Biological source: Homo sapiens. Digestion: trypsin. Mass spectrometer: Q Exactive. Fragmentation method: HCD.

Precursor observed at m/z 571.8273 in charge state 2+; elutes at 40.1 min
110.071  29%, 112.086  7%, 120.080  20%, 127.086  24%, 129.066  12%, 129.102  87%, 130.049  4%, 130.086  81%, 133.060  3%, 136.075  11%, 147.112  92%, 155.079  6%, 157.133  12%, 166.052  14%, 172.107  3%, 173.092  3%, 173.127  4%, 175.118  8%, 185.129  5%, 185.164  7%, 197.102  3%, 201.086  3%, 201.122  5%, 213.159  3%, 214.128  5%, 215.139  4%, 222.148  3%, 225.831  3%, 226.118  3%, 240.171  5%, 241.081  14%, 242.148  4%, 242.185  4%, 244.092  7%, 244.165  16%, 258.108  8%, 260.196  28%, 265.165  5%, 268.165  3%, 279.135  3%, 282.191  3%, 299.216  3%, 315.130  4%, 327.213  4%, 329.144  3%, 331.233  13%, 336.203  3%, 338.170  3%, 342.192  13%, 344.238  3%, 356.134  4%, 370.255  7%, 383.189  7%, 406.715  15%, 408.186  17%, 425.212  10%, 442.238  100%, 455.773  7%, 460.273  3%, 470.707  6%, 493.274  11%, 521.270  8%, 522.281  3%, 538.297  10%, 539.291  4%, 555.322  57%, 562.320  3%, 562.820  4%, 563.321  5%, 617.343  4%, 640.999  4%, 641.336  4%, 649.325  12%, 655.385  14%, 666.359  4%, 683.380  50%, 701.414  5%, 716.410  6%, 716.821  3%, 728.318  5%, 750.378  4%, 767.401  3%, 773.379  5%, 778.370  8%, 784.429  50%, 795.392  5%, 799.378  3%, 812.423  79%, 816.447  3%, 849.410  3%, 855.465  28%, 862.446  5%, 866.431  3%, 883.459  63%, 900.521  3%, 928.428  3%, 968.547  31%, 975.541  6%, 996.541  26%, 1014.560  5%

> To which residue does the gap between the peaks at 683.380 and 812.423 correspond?
A difference of 129.043 is observed; it matches glutamate (E), residue mass 129.043.

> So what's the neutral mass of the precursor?
Neutral mass: 1141.640 Da; formula: (m/z − 1.00728) × 2.

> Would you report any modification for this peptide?
Yes, the peptide bears carbamidomethylation on the N-terminus.

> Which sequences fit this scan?
[Carbamidomethyl]-RLDIQEALK, 90%

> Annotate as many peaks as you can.
b3 = 442.238, y1 = 147.112, y1-H2O = 129.102, y1-NH3 = 130.086, b6 = 812.423, b7 = 883.459, b4 = 555.322, a6 = 784.429, b5 = 683.380, a8 = 968.547, a7 = 855.465, y2 = 260.196, b8 = 996.541, b6++ = 406.715, a5 = 655.385, b5++ = 342.192, y3 = 331.233, internal AL-CO = 157.133, b4-NH3 = 538.297, b3-NH3 = 425.212, internal QE = 258.108, imm R-NH3 = 112.086, b6-NH3 = 795.392, b1 = 214.128, y6 = 701.414, internal AL = 185.129, y2-H2O = 242.185, b2 = 327.213, prec-H2O++ = 562.820, internal IQ = 242.148, b5-NH3 = 666.359, y4 = 460.273, a2 = 299.216, internal EA-CO = 173.092, internal EA = 201.086, internal QEA = 329.144, b7-NH3 = 866.431, y7 = 816.447

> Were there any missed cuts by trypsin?
n = 1; after R1.

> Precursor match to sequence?
Theory gives m/z 571.8300; the error is then -4.8 ppm.

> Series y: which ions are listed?
y1, y2, y3, y4, y6 and y7.